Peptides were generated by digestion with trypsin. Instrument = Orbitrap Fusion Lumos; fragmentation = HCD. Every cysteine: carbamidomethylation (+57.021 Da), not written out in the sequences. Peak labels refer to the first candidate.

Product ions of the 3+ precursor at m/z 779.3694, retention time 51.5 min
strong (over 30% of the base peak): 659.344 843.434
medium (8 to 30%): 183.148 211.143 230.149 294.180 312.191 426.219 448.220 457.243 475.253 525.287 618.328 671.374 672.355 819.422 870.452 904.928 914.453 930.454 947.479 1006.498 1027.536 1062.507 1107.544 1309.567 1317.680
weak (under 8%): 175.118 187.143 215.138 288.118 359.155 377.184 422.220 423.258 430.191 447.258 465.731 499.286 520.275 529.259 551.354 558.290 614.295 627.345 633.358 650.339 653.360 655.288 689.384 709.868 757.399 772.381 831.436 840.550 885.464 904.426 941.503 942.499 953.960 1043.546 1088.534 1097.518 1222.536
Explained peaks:
ion	m/z
y1	175.118
y3	426.219
y4	525.287
y5	672.355
y6	819.422
y7	947.479
y8	1062.507
y9	1222.536
y10	1309.567
y10^2+	655.288
y15^2+	904.426
y16^2+	953.960
y19^2+	1097.518
b4	359.155
b5	430.191
b6	529.259
b8	772.381
b10	914.453
b11	1027.536
y7-NH3	930.454
y7-NH3^2+	465.731
int. ASE	288.118
y15^2+ M+1	904.928
Proposed sequence: AASEAVKDAALSCDQFFVNHR - near certain, 99%
Chemical formula: C100H154N30O33S | Monoisotopic mass: 2335.1015 Da | Bond coverage: 15 of 20 | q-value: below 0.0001 | Observed mass: 2335.086 Da | Stretches of unproven order: S3-E4, K7-D8, N19-H20